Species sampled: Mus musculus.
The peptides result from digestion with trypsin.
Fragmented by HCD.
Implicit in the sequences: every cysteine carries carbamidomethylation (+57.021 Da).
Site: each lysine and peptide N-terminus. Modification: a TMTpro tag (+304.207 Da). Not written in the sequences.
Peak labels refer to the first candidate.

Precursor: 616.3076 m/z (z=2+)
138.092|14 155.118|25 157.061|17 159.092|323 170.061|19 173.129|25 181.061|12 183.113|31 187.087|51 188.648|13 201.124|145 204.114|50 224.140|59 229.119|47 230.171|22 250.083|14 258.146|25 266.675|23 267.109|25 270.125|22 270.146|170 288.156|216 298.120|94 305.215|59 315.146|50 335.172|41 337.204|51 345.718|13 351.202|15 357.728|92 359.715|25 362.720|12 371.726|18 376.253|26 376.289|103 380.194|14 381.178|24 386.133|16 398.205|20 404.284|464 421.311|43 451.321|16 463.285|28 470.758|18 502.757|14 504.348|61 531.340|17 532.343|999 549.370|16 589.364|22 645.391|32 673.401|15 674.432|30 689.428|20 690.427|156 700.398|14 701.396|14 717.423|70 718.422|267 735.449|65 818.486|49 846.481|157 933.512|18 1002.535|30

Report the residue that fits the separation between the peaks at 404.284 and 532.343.
Gap: 128.059 | Match: glutamine (Q) | Residue mass: 128.059

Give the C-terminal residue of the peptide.
Leucine or isoleucine, written L/I.

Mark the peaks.
y3 +SS(ph)I = 386.13 | b1 +V = 404.28 | b2 +Q = 532.34 | b3 +W = 718.42 | b4 +Q = 846.48 | b5 +S = 933.51 | y2-H3PO4 = 201.12 | y3-H3PO4 = 288.16 | b3-NH3 = 701.40 | b6-H3PO4 = 1002.54 | a1 = 376.29 | a2 = 504.35 | a3 = 690.43 | a4 = 818.49 | int QW = 315.15 | immonium W = 159.09 | intact tag = 305.22

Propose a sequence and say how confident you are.
#1 VQWQSS(ph)I 98%

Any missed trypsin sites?
Zero.

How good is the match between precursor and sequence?
The error is +2.9 ppm, given a calculated m/z of 616.3058.

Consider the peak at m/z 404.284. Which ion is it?
Peak m/z 404.284 -> b1: the first residue (V), charge 1+.